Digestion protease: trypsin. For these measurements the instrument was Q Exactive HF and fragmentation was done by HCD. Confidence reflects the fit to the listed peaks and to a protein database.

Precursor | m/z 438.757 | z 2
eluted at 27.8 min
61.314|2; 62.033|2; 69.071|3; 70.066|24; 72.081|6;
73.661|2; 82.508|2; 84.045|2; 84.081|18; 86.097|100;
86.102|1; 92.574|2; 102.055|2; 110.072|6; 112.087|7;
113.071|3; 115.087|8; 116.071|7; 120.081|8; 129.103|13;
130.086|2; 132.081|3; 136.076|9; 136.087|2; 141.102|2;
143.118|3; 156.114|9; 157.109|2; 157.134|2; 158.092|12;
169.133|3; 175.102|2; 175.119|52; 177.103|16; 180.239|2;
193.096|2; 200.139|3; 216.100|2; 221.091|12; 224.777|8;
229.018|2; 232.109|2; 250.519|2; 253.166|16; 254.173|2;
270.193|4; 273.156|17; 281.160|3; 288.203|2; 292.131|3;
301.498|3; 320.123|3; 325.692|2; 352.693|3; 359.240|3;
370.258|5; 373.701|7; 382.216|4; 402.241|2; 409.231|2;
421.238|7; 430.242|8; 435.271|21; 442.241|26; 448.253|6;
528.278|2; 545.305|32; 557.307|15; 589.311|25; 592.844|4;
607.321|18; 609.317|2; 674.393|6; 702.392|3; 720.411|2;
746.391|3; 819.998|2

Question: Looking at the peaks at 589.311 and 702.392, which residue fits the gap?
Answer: A difference of 113.081 is observed; it matches leucine or isoleucine (L/I), residue mass 113.084.

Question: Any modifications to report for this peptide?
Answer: Modifications to report: none.

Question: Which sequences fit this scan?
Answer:
- LRGDFIR (confidence 0.99)

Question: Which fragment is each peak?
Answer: 86.097 = Imm-L/I, 112.087 = Imm-R-NH3, 120.081 = Imm-F, 157.109 = y1-H2O, 158.092 = y1-NH3, 175.119 = y1, 253.166 = b2-NH3, 270.193 = b2, 288.203 = y2, 320.123 = int GDF, 373.701 = y6-NH3(2+), 382.216 = y6(2+), 430.242 = precursor-NH3(2+), 435.271 = y3, 442.241 = b4, 589.311 = b5, 607.321 = y5, 702.392 = b6, 746.391 = y6-NH3

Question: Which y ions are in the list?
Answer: y1, y2, y3, y5 and y6.